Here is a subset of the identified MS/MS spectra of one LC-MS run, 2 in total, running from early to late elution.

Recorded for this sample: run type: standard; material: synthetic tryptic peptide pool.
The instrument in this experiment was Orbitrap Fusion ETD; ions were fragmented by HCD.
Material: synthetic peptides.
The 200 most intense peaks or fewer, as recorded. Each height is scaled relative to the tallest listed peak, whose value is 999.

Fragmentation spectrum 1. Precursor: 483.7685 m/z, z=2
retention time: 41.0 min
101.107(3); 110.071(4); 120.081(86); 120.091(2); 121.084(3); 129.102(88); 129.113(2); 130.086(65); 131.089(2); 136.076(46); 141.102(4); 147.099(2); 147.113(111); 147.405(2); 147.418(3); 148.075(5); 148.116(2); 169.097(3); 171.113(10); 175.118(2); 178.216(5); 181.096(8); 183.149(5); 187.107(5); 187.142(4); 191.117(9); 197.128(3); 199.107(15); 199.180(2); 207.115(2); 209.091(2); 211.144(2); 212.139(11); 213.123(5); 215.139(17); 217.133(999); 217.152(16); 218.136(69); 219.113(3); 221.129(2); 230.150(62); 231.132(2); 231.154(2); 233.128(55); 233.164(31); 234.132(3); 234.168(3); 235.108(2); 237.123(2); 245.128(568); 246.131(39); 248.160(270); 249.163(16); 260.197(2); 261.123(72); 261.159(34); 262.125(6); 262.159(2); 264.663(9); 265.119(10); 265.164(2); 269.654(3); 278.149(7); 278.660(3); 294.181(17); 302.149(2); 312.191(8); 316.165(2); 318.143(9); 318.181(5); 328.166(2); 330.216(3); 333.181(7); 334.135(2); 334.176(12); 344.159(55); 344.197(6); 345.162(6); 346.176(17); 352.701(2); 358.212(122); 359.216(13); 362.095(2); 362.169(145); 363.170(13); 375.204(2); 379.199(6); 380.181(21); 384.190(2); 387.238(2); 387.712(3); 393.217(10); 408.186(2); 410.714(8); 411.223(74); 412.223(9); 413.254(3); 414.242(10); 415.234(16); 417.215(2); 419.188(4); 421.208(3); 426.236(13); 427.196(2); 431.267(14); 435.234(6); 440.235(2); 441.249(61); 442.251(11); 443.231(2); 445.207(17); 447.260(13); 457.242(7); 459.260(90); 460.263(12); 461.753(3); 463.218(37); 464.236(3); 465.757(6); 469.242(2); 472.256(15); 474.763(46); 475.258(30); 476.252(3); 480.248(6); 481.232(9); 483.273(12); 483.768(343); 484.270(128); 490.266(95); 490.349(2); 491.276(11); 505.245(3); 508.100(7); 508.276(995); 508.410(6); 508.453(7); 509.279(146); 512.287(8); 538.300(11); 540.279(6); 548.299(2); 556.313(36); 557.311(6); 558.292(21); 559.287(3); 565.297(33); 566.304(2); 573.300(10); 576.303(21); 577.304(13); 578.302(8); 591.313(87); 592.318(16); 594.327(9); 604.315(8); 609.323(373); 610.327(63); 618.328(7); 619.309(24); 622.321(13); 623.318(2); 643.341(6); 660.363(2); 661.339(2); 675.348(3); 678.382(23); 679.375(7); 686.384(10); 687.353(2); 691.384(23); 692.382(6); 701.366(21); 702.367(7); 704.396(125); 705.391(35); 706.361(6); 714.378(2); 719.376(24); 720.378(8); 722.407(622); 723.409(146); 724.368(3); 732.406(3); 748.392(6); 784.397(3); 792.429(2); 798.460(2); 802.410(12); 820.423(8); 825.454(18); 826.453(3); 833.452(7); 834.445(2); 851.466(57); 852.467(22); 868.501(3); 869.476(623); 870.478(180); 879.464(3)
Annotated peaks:
147.113,y1
248.160,y2
411.223,y3
508.276,y4
609.323,y5
722.407,y6
869.476,y7
245.128,b2
358.212,b3
459.260,b4
556.313,b5
719.376,b6
820.423,b7
129.102,y1-H2O
130.086,y1-NH3
230.150,y2-H2O
231.132,y2-NH3
393.217,y3-H2O
490.266,y4-H2O
591.313,y5-H2O
704.396,y6-H2O
352.701,y6-H2O²⁺
851.466,y7-H2O
426.236,y7-H2O²⁺
441.249,b4-H2O
538.300,b5-H2O
701.366,b6-H2O
802.410,b7-H2O
217.133,a2
330.216,a3
431.267,a4
691.384,a6
792.429,a7
474.763,p-H2O²⁺
475.258,p-NH3²⁺
483.768,p²⁺
171.113,int. TP-CO
181.096,int. TP-H2O
187.142,int. LT-CO
197.128,int. LT-H2O
199.107,int. TP
215.139,int. LT
233.128,int. PY-CO
233.164,int. FL-CO
237.123,int. YT-CO
261.123,int. PY
261.159,int. FL
265.119,int. YT
294.181,int. LTP-H2O
312.191,int. LTP
344.159,int. TPY-H2O
362.169,int. TPY
463.218,int. TPYT
101.107,imm. K
120.081,imm. F
136.076,imm. Y
121.084,imm. F iso1
131.089,y1-NH3 iso1
218.136,a2 iso1
231.154,y2-H2O iso1
234.132,int. PY-CO iso1
234.168,int. FL-CO iso1
246.131,b2 iso1
249.163,y2 iso1
262.125,int. PY iso1
262.159,int. FL iso1
345.162,int. TPY-H2O iso1
359.216,b3 iso1
363.170,int. TPY iso1
412.223,y3 iso1
442.251,b4-H2O iso1
460.263,b4 iso1
484.270,p²⁺ iso1
491.276,y4-H2O iso1
509.279,y4 iso1
557.311,b5 iso1
592.318,y5-H2O iso1
610.327,y5 iso1
692.382,a6 iso1
702.367,b6-H2O iso1
705.391,y6-H2O iso1
720.378,b6 iso1
723.409,y6 iso1
852.467,y7-H2O iso1
870.478,y7 iso1
Candidate: PFLTPYTK
Estimated confidence: 0.99

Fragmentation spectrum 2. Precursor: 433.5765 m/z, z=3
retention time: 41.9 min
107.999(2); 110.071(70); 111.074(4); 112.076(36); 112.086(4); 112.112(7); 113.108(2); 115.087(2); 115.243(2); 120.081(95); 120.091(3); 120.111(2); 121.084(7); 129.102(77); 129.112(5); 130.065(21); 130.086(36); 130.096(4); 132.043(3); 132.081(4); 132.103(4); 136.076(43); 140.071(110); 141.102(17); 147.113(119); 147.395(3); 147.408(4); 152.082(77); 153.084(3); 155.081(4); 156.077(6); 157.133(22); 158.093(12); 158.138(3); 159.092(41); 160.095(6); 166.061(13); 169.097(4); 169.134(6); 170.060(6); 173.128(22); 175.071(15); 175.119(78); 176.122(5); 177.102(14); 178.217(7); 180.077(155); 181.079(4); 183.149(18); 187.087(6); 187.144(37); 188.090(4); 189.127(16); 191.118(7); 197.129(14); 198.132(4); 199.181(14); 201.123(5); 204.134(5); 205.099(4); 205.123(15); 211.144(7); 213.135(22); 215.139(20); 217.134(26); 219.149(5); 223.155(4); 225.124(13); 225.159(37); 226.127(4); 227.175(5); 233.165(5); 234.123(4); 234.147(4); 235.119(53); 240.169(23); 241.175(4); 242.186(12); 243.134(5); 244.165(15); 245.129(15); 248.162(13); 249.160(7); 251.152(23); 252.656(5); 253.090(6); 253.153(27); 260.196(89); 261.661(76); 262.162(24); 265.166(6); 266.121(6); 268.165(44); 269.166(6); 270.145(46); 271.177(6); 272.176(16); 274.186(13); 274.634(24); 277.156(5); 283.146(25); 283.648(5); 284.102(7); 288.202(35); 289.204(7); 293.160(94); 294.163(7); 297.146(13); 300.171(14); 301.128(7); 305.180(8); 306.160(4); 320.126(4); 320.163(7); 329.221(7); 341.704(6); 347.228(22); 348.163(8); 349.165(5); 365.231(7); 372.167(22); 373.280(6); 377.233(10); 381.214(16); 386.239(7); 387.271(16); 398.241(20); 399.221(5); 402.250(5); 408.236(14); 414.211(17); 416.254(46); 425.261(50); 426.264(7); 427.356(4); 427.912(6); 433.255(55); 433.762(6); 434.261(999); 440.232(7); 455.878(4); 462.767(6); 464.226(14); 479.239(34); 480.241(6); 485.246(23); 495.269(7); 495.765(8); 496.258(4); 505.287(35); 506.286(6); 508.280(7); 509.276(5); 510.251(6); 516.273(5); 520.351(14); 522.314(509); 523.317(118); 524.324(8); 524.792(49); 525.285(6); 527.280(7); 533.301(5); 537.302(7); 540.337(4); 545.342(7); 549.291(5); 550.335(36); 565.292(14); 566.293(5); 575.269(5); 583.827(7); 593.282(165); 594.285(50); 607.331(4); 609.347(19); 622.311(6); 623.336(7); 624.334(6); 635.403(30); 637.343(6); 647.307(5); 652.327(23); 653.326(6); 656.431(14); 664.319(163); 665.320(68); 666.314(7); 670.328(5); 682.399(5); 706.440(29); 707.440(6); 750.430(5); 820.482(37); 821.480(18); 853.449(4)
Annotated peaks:
175.119,y1
288.202,y2
425.261,y3
213.135,y3²⁺
522.314,y4
261.661,y4²⁺
635.403,y5
706.440,y6
820.482,y7
180.077,b1
293.160,b2
479.239,b3
593.282,b4
297.146,b4²⁺
664.319,b5
158.093,y1-NH3
271.177,y2-NH3
408.236,y3-NH3
505.287,y4-NH3
495.269,y8-NH3²⁺
575.269,b4-H2O
152.082,a1
265.166,a2
565.292,a4
183.149,int. LP-CO
211.144,int. LP
223.155,int. HL-CO
235.119,int. PH
251.152,int. HL
272.176,int. IW-CO
300.171,int. IW
301.128,int. WN
372.167,int. WNA
414.211,int. IWN
485.246,int. IWNA
110.071,imm. H
112.086,imm. R-NH3
129.112,imm. R
159.092,imm. W
111.074,imm. H iso1
153.084,a1 iso1
160.095,imm. W iso1
176.122,y1 iso1
181.079,b1 iso1
262.162,y4²⁺ iso1
289.204,y2 iso1
294.163,b2 iso1
426.264,y3 iso1
480.241,b3 iso1
495.765,y8-NH3²⁺ iso1
496.258,y8-NH3²⁺ iso2
506.286,y4-NH3 iso1
523.317,y4 iso1
524.324,y4 iso2
566.293,a4 iso1
594.285,b4 iso1
665.320,b5 iso1
666.314,b5 iso2
707.440,y6 iso1
821.480,y7 iso1
Candidate: [Acetyl]-HIWNALPHLR
Estimated confidence: 0.85
Not ruled out: something unlisted - 0.15